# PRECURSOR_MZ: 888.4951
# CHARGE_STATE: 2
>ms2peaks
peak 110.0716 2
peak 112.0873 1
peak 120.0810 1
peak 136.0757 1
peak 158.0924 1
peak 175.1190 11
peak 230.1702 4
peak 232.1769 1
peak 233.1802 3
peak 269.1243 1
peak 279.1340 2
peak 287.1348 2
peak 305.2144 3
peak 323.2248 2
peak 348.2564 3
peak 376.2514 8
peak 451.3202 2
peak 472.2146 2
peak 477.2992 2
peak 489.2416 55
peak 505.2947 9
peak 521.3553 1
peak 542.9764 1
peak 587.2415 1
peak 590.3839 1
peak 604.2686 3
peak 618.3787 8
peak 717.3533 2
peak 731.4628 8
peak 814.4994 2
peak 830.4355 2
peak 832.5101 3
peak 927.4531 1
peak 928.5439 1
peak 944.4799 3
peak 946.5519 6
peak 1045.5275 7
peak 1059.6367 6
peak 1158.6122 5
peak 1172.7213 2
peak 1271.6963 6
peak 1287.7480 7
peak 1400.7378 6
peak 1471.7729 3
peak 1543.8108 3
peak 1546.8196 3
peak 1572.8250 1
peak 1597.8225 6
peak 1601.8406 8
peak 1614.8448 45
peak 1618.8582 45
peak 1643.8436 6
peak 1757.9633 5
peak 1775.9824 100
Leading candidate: [TMTpro]-AELLTNILDGGAER
Estimated confidence: 0.99
Precursor error: +0.4 ppm | Matched intensity: 66% | Backbone bonds with an ion: 10 of 13 | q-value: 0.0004 | Taxon: Python bivittatus | Precursor neutral mass: 1774.976 Da | Residues whose order the peaks leave open: G10-E13
What each peak is: 1775.9824 (precursor); 489.2416 (y(5)); 175.1190 (y(1)); 505.2947 (b(2)); 376.2514 (b(1)); 618.3787 (b(3)); 731.4628 (b(4)); 1045.5275 (y(10)); 1287.7480 (b(9)); 1271.6963 (y(12)); 1400.7378 (y(13)); 946.5519 (b(6)); 1059.6367 (b(7)); 1158.6122 (y(11)); 305.2144 (tag ion); 604.2686 (y(6)); 832.5101 (b(5)); 348.2564 (a(1)); 944.4799 (y(9)); 717.3533 (y(7)); 814.4994 (b(5)-H2O); 1172.7213 (b(8)); 287.1348 (y(2)-NH3); 830.4355 (y(8)); 472.2146 (y(5)-NH3); 477.2992 (a(2)); 590.3839 (a(3)); 158.0924 (y(1)-NH3); 587.2415 (y(6)-NH3); 927.4531 (y(9)-NH3); 112.0873 (imm R-NH3); 928.5439 (b(6)-H2O)

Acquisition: The biological material was derived from Python bivittatus. Recorded for this sample: material: heart ventricle tissue; mixed: pooled feeding timepoints (TMT multiplex). The peptides come from proteins digested with trypsin. Spectra from Q Exactive HF-X. Fragment m/z values are singly charged equivalents where a charge could be assigned, and as recorded otherwise.